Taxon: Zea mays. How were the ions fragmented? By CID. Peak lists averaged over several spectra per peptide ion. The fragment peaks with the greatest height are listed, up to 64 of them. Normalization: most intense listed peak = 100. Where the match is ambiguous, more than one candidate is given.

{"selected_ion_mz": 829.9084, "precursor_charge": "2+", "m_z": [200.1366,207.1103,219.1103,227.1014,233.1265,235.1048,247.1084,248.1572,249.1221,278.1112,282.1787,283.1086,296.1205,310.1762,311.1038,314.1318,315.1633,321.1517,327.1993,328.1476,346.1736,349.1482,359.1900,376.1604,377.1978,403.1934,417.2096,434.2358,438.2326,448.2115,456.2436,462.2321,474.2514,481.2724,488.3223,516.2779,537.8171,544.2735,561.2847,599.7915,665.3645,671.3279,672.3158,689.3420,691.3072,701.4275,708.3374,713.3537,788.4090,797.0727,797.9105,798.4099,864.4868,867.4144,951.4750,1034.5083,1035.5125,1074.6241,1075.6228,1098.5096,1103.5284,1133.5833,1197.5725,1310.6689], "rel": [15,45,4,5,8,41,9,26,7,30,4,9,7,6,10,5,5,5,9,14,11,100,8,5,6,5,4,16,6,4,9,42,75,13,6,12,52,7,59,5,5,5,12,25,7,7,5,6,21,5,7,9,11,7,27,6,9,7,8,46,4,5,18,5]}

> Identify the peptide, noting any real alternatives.
AYNLVM(ox)YVQSPETK [99%]

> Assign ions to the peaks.
349.1482 → b3
474.2514 → y4
561.2847 → b5
1098.5096 → b9
207.1103 → a2
462.2321 → b4
235.1048 → b2
278.1112 → internal-YN
951.4750 → y8
248.1572 → y2
689.3420 → y6
788.4090 → y7
1197.5725 → y10
434.2358 → a4
328.1476 → internal-PET
672.3158 → y6-17
311.1038 → internal-M(ox)Y
247.1084 → internal-VM(ox)
456.2436 → y4-18
327.1993 → internal-NLV
283.1086 → internal-M(ox)Y-28
798.4099 → prec-64^2+ iso1
359.1900 → y3-18
296.1205 → internal-SPE-18
797.9105 → prec-64^2+
544.2735 → b5-17
691.3072 → b6-17
377.1978 → y3
1034.5083 → y9-64
708.3374 → b6
321.1517 → a3
314.1318 → internal-SPE
315.1633 → internal-VQS
1133.5833 → y10-64
227.1014 → internal-PE
1310.6689 → y11
671.3279 → y6-18
219.1103 → internal-VM(ox)-28

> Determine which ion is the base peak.
m/z 349.1482, ion b3, the first 3 residues (AYN), charge 1+.

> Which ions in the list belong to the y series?
y2, y3, y4, y6, y7, y8, y10 and y11.

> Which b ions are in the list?
b2, b3, b4, b5, b6 and b9.